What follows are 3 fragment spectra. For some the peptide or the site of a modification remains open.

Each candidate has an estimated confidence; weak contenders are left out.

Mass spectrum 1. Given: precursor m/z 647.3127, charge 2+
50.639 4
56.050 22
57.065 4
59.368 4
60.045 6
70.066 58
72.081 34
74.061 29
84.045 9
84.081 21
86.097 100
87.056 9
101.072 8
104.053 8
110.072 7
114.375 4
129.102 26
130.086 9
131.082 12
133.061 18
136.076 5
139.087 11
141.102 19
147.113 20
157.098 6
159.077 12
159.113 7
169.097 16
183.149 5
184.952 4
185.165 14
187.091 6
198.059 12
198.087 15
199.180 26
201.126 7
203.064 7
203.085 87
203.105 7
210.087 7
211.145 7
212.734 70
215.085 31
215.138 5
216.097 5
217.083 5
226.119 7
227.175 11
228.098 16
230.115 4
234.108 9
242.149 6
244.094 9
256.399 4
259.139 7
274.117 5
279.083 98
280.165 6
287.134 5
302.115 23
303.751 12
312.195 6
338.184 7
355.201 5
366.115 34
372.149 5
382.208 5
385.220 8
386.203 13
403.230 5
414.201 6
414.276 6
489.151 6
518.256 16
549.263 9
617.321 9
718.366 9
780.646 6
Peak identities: 147.113 = y1 +K; 403.230 = y3 +QQ; 518.256 = y4 +D; 617.321 = y5 +V; 718.366 = y6 +T; 279.083 = b2 +M[Oxidation]M; 366.115 = b3 +S; 129.102 = y1-H2O; 130.086 = y1-NH3; 385.220 = y3-H2O; 386.203 = y3-NH3; 215.085 = b2-CH4SO; 302.115 = b3-CH4SO; 372.149 = internal-DQQ; 60.045 = imm. S; 70.066 = imm. P; 72.081 = imm. V; 74.061 = imm. T; 84.045 = imm. Q-NH3; 84.081 = imm. K-NH3; 86.097 = imm. L/I; 101.072 = imm. Q; 104.053 = imm. M
Proposed peptide: M[Oxidation]MSPLTVDQQK [55%]; MM[Oxidation]SPLTVDQQK [40%]
Positional isomers that this scan does not fully resolve.

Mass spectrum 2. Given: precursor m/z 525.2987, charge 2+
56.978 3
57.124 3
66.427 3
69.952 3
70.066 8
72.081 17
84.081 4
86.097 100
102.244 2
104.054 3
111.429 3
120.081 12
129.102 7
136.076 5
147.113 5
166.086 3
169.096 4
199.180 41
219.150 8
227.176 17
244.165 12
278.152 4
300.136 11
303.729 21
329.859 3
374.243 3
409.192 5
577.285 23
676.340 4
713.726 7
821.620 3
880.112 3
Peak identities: 147.113 = y1 +K; 278.152 = y2 +M; 409.192 = y3 +M; 577.285 = y5 +PA; 676.340 = y6 +V; 227.176 = b2 +LL; 374.243 = b3 +F; 129.102 = y1-H2O; 199.180 = a2; 169.096 = internal-PA; 300.136 = internal-PAM; 70.066 = imm. P; 72.081 = imm. V; 84.081 = imm. K-NH3; 86.097 = imm. L/I; 104.054 = imm. M; 120.081 = imm. F
Proposed peptide: LLFVPAMMK [99%]
Calculated mass: 1048.5813 Da
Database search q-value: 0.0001

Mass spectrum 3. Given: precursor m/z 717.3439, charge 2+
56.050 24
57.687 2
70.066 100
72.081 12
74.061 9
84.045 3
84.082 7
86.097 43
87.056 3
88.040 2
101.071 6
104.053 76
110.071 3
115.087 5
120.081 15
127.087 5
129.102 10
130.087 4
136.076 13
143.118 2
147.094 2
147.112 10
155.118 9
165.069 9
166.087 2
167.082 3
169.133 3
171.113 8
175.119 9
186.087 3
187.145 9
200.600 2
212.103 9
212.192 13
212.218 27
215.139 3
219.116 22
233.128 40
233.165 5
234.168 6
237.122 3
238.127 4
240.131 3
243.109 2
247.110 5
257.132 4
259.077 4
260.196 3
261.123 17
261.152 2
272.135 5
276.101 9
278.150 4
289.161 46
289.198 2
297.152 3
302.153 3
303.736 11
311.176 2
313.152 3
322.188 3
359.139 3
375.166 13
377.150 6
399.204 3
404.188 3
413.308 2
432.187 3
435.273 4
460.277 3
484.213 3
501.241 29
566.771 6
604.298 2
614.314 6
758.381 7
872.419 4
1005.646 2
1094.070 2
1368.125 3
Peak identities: 175.119 = y1 +R; 289.161 = y2 +N; 404.188 = y3 +D; 501.241 = y4 +P; 758.381 = y7 +GSL; 872.419 = y8 +N; 566.771 = y10++ +PY; 171.113 = b2 +LG; 302.153 = b3 +M; 399.204 = b4 +P; 272.135 = y2-NH3; 484.213 = y4-NH3; 143.118 = a2; 233.128 = internal-PY-CO; 261.123 = internal-PY; 375.166 = internal-PYN; 432.187 = internal-PYNG; 70.066 = imm. P; 86.097 = imm. L/I; 87.056 = imm. N; 88.040 = imm. D; 104.053 = imm. M; 136.076 = imm. Y
Proposed peptide: LGMPYNGSLPDNR [99%]
Calculated mass: 1432.6769 Da
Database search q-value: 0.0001

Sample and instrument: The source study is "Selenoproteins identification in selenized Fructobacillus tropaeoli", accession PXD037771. organism=Fructobacillus tropaeoli. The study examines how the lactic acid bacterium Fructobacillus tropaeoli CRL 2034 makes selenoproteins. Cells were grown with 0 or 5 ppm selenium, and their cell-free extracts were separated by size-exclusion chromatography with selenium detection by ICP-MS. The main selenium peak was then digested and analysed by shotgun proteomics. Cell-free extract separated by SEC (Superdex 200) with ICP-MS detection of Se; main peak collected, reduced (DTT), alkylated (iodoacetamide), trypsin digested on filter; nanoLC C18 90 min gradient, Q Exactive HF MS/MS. Proteolysis: trypsin. Fragment spectra were generated by HCD and measured on Q Exactive HF.